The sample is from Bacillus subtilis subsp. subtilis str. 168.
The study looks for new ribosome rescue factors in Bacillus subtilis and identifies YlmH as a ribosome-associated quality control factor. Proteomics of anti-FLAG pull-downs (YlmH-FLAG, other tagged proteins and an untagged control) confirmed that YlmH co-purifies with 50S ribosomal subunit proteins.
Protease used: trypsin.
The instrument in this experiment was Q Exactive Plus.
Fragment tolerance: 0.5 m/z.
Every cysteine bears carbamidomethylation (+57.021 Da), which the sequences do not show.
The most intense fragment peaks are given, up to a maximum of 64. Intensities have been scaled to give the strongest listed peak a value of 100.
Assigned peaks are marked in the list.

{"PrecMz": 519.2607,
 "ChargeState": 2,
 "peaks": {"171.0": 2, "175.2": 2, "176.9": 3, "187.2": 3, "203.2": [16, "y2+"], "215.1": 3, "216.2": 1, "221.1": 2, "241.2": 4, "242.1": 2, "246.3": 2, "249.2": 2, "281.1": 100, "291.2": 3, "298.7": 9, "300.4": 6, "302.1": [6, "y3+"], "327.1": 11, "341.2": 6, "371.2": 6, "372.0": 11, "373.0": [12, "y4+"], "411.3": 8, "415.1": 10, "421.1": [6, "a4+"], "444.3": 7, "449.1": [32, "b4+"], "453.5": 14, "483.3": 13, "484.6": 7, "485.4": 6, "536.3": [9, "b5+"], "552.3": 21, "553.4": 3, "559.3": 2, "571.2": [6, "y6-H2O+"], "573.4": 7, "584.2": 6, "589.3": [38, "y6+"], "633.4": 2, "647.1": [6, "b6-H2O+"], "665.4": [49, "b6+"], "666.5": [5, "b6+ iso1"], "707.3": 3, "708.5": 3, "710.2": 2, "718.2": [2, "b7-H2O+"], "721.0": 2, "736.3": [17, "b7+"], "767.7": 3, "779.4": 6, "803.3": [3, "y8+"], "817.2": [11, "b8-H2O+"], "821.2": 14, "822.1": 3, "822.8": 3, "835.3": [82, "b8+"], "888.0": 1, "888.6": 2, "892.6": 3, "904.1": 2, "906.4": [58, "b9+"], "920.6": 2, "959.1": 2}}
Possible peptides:
1. AYDVSEAVAL: confident, 99%
PTMs: none
Chemical formula: C46H72N10O17
Theoretical neutral mass: 1036.5077 Da
Mass error: -0.8 ppm
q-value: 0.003
From protein: Large ribosomal subunit protein uL1 (rplA, Q06797)
Protein positions: 20-29
Observed mass: 1036.507 Da